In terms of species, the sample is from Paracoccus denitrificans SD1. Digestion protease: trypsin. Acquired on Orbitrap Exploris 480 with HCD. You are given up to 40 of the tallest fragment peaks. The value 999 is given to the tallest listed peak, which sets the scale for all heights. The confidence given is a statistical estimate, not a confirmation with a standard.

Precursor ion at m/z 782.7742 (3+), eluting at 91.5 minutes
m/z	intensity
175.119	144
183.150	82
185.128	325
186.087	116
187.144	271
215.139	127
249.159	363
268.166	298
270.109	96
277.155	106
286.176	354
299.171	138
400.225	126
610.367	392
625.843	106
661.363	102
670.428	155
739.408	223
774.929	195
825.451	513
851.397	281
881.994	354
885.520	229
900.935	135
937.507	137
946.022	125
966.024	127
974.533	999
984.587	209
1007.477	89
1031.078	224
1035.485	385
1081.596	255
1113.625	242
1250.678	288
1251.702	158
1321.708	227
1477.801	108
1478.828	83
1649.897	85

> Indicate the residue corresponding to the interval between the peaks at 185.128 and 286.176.
The spacing of 101.048 matches threonine (T), whose residue mass is 101.048.

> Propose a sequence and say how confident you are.
LATLGQITAGVAHEVNTPLATIR
How sure: very strong

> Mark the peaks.
| m/z | ion |
|---|---|
| 175.119 | y1 |
| 185.128 | b2 |
| 186.087 | int. GQ |
| 187.144 | int. TL-CO |
| 215.139 | int. TL |
| 268.166 | b3-H2O |
| 286.176 | b3 |
| 299.171 | int. LGQ |
| 625.843 | y11^2 |
| 661.363 | y12^2 |
| 670.428 | y6 |
| 739.408 | y14^2 |
| 774.929 | y15^2 |
| 825.451 | y16^2 |
| 881.994 | y17^2 |
| 885.520 | y8 |
| 937.507 | y18-NH3^2 |
| 946.022 | y18^2 |
| 966.024 | y19-NH3^2 |
| 974.533 | y19^2 |
| 984.587 | y9 |
| 1031.078 | y20^2 |
| 1081.596 | y21^2 |
| 1113.625 | y10 |
| 1250.678 | y11 |
| 1321.708 | y12 |
| 1477.801 | y14 |
| 1649.897 | y16 |

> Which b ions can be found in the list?
b2 and b3.

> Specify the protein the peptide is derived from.
histidine kinase (Pden_4764, A1BBD1), residues 341 to 363.

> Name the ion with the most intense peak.
m/z: 974.533 | Ion: y19^2 | Description: the last 19 residues (GQITAGVAHEVNTPLATIR), charge 2+